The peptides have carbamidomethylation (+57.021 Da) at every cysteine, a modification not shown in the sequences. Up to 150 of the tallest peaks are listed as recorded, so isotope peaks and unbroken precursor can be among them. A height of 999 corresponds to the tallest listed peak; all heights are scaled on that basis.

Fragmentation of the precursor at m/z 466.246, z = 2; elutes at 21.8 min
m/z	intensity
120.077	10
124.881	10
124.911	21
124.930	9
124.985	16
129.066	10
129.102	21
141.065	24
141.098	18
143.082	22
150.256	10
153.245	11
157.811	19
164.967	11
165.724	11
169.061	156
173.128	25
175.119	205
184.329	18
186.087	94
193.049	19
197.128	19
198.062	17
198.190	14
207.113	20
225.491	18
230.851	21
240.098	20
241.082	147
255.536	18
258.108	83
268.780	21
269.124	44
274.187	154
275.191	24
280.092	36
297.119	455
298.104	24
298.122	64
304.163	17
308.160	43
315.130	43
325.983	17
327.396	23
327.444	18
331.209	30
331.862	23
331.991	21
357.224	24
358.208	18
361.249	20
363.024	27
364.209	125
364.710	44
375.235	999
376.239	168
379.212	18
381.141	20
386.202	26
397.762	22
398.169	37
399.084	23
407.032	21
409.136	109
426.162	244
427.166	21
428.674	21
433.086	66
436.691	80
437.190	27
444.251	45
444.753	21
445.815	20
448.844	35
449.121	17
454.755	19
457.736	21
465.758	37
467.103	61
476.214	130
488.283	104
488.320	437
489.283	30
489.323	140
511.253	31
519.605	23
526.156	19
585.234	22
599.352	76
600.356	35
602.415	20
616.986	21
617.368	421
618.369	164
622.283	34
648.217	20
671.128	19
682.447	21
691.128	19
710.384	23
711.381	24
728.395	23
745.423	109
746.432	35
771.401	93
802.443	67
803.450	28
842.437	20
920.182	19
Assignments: b2-H2O at 169.061, y1 at 175.119, internal GQ at 186.087, internal QE-H2O at 240.098, internal QE at 258.108, y2 at 274.187, y2 isotope at 275.191, b3-H2O at 297.119, b3-NH3 at 298.104, b3-H2O isotope at 298.122, b3 at 315.130, y3-H2O at 357.224, y3-NH3 at 358.208, y6-H2O++ at 364.209, y6-H2O++ isotope at 364.710, y3 at 375.235, y3 isotope at 376.239, b4-H2O at 426.162, b4-H2O isotope at 427.166, precursor-NH3++ at 457.736, y4 at 488.320, y4 isotope at 489.323, y5-H2O at 599.352, y5-H2O isotope at 600.356, y5 at 617.368, y5 isotope at 618.369, y6-NH3 at 728.395, y6 at 745.423, y6 isotope at 746.432, y7 at 802.443, y7 isotope at 803.450
Putative peptide: EGQEITVR, probability 0.99
Modifications: none
Calculated monoisotopic mass: 930.4771 Da
Explained intensity: 66%
Bond coverage: 7 of 7
Organism: Dehalococcoides mccartyi
Measured neutral mass: 930.477 Da

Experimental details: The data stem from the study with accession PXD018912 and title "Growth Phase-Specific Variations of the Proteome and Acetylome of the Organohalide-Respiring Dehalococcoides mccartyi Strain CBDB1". The sample was taken from Dehalococcoides mccartyi CBDB1. Digestion of the proteins employed trypsin.